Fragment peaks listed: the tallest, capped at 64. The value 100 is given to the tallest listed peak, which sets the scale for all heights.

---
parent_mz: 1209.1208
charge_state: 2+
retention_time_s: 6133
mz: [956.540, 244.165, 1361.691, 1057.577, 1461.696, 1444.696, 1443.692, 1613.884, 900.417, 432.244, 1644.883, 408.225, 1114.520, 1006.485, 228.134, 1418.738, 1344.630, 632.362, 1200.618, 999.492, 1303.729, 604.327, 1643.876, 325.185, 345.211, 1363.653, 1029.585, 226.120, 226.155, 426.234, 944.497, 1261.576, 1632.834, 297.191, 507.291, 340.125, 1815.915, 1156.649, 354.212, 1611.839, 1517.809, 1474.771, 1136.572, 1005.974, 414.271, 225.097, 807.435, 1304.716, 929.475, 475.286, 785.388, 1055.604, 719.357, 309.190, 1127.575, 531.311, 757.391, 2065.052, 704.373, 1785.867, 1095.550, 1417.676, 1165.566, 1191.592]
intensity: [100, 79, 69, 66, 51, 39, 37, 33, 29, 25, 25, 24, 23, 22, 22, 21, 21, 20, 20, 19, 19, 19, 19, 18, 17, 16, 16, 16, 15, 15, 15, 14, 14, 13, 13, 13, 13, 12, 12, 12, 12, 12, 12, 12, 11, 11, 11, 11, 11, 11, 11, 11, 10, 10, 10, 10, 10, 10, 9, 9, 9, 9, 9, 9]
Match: LNLGYSHDVDFTVPAGVTVSTPK [secure]
Modifications: none | Matched intensity: 57% | Backbone bonds with an ion: 13 of 22 | Measured neutral mass: 2416.227 Da | Order not shown by the fragments: L1-N2, L3-H7, P14-V17, P22-K23
Ion assignments: 225.097 is internal-SH | 226.120 is internal-PAG | 226.155 is y2-H2O | 228.134 is b2 | 244.165 is y2 | 325.185 is internal-VPAG | 340.125 is internal-SHD | 345.211 is y3 | 426.234 is internal-PAGVT | 432.244 is y4 | 531.311 is y5 | 632.362 is y6 | 757.391 is a7 | 785.388 is b7 | 900.417 is b8 | 956.540 is y10 | 999.492 is b9 | 1055.604 is y11 | 1095.550 is y21 2+ | 1114.520 is b10 | 1156.649 is y12 | 1200.618 is p-NH3 2+ | 1261.576 is b11 | 1303.729 is y13 | 1344.630 is b12-H2O | 1418.738 is y14 | 1443.692 is b13-H2O | 1444.696 is b13-H2O 13C | 1461.696 is b13 | 1517.809 is y15 | 1632.834 is y16 | 1785.867 is b17

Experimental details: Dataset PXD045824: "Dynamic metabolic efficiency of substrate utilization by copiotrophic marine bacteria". The study's record names Alteromonas macleodii and Ruegeria pomeroyi DSS-3. The sample: strain: DSS-3; material: cells; medium: glucose + acetate. Protease: trypsin. Recorded on Orbitrap Fusion.